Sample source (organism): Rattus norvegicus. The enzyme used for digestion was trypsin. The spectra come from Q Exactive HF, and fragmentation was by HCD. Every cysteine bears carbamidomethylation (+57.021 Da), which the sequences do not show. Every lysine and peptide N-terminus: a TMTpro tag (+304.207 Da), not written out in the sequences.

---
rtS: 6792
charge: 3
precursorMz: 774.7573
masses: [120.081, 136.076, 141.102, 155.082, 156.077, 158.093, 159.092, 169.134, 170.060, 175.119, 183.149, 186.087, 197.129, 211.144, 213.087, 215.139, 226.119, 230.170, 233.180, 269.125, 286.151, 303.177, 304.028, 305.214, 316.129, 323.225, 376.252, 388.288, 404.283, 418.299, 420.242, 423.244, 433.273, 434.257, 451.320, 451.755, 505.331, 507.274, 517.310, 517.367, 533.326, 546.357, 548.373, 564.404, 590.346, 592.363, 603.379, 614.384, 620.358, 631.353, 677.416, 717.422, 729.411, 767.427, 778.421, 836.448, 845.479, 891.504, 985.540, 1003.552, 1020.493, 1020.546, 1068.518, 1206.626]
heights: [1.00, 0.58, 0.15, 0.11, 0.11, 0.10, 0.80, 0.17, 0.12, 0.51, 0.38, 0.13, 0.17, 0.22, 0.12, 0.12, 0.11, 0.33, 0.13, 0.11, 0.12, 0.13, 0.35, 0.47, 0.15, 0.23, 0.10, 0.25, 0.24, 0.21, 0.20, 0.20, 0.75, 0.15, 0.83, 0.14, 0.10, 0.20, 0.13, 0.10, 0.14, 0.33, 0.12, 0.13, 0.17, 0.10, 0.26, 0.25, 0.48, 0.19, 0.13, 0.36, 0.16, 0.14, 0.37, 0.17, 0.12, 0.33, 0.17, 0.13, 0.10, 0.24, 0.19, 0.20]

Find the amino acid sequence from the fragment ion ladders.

Precursor (3+) at m/z 774.7573: neutral mass 2321.250 Da.

Start at 19.018 (water plus a proton) and follow the y series from the C-terminus:
y1 175.119: +156.101 = R
y2 303.177: +128.058 = Q
y4 517.310: +214.133 = a gap that could be L/I + T
y5 631.353: +114.043 = N
y6 778.421: +147.068 = F
y7 891.504: +113.083 = L/I
y8 1020.546: +129.042 = E
y9 1206.626: +186.080 = W
From the last y ion to the whole peptide (MH+): 1115.63 = an open gap

b ladder, starting at 1.007 for a proton, read from the N-terminus:
b1 433.273: +432.266 = Q with the terminal +304.21
b2 546.357: +113.084 = L/I
b3 603.379: +57.022 = G
b4 717.422: +114.043 = N
b5 845.479: +128.057 = Q
b7 1003.552: +158.073 = a gap that could be A + S, or G + T

The complement of y 1206.626 lies 113.09 from b 1003.552: L/I

What the steps support is QLGNQ[158.073]LWELFN[214.133]QR; they leave the rest open. I and L are not distinguished.

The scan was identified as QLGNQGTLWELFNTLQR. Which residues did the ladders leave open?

GT accounts for the 158.073 gap (calc. 158.069).
TL accounts for the 214.133 gap (calc. 214.132).
The whole peptide comes to 2321.245 Da, against 2321.250 measured.

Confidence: firm
Interpreted peaks: 120.08 Imm-F; 159.09 Imm-W; 433.27 b(1); 175.12 y(1); 305.21 whole tag; 778.42 y(6); 717.42 b(4); 546.36 b(2); 891.50 y(7); 603.38 b(3); 1020.55 y(8); 1206.63 y(9); 631.35 y(5); 985.54 b(7)-H2O; 197.13 int. TL-H2O; 316.13 int. WE; 186.09 int. QG; 517.31 y(4); 303.18 y(2); 1003.55 b(7); 286.15 y(2)-NH3; 845.48 b(5); 215.14 int. TL; 158.09 y(1)-NH3